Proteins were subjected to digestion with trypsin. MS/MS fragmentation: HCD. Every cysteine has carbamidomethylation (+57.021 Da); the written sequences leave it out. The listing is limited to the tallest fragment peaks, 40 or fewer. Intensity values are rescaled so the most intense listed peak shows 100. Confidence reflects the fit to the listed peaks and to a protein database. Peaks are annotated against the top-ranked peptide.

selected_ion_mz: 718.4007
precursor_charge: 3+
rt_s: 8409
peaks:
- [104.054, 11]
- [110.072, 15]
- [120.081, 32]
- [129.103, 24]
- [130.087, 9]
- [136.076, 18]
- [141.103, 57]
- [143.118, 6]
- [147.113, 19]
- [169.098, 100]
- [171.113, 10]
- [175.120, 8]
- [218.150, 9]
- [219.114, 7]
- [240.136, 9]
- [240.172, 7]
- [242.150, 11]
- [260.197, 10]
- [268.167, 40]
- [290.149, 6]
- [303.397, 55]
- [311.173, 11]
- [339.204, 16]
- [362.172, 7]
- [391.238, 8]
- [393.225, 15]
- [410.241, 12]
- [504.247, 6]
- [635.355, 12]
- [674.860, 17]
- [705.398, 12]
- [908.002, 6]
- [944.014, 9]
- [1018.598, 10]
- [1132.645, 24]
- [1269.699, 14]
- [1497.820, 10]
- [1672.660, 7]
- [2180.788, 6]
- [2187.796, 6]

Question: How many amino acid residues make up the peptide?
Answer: Residue count: 20.

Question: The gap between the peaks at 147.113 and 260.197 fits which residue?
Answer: The two peaks differ by 113.084; this matches leucine or isoleucine (L/I), residue mass 113.084.

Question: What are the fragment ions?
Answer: 104.054: Imm-M, 110.072: Imm-H, 120.081: Imm-F, 129.103: y1-H2O, 130.087: y1-NH3, 141.103: a2, 143.118: internal AV-CO, 147.113: y1, 169.098: b2, 171.113: internal AV, 219.114: internal AF, 240.172: a3, 242.150: internal AVA, 260.197: y2, 268.167: b3, 290.149: internal AAF, 339.204: b4, 362.172: internal FVD, 391.238: y3, 410.241: b5, 635.355: y11(2+), 705.398: y6, 908.002: y16(2+), 1018.598: y9, 1132.645: y10, 1269.699: y11, 1497.820: y13

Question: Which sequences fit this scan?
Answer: PAVAAFVDIHNTLVNSLMIK (99%)